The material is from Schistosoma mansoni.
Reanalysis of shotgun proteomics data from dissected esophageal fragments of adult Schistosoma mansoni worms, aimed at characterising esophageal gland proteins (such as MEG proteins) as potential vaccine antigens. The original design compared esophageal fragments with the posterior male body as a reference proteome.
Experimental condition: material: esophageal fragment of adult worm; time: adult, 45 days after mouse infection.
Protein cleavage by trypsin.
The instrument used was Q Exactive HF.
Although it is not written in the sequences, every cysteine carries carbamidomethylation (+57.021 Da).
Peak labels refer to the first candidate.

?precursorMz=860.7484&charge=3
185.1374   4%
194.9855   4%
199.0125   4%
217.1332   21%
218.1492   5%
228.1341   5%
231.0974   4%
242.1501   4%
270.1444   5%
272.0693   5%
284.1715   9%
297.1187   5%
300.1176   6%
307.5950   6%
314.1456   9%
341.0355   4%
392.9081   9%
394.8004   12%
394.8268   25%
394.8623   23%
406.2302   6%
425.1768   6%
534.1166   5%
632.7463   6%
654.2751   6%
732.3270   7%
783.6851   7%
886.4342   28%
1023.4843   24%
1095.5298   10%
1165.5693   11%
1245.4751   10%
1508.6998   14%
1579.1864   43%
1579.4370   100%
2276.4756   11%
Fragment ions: y2 +AK at 218.1492; y4 +TS at 406.2302; y8 at 886.4342; y9 +H at 1023.4843; y11 +AA at 1165.5693; y14 +SQQ at 1508.6998; b3-H2O at 270.1444; QGQ internal at 314.1456
Interpretation: VSTEQGQQLTSQQAAHGFFETSAK
Est. probability: 0.90
Other candidates: none
Chemical formula: C110H170N32O40; Explained intensity: 22%; Bonds covered: 6 of 23; Protein match: Putative rabb and C (A0A3Q0KGU5); Protein positions: 205-228; Neutral mass: 2579.223 Da